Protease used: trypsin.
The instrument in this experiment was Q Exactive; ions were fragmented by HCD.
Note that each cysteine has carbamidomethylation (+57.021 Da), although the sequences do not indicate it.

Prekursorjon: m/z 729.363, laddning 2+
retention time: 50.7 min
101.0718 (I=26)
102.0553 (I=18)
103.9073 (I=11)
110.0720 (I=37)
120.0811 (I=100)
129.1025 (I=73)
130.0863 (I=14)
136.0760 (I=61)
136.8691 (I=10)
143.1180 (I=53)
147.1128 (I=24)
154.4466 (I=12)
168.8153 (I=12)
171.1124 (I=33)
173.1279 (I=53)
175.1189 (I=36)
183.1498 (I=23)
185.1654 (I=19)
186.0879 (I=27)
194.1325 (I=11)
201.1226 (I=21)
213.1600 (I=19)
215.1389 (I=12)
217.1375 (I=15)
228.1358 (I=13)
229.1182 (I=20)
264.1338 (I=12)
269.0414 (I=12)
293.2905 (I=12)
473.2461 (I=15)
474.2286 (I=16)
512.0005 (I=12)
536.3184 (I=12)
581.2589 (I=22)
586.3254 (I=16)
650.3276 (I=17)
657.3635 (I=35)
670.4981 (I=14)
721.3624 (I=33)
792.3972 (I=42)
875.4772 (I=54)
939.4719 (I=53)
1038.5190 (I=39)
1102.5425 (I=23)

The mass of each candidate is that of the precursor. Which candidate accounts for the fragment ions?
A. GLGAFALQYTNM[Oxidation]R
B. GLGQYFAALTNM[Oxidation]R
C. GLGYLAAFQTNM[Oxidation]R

The answer is GLGQYFAALTNM[Oxidation]R, option B. Ion types: b and y; matched: 3 for A, 8 for B and 3 for C.

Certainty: 99%
Assignments: Imm-Q (101.0718), Imm-F (120.0811), Imm-Y (136.0760), a2+ (143.1180), b2+ (171.1124), y1+ (175.1189), b3+ (228.1358), y4-CH4SO+ (473.2461), y5+ (650.3276), y6-CH4SO+ (657.3635), y6+ (721.3624), y7+ (792.3972), y8-CH4SO+ (875.4772), y8+ (939.4719), y9+ (1102.5425)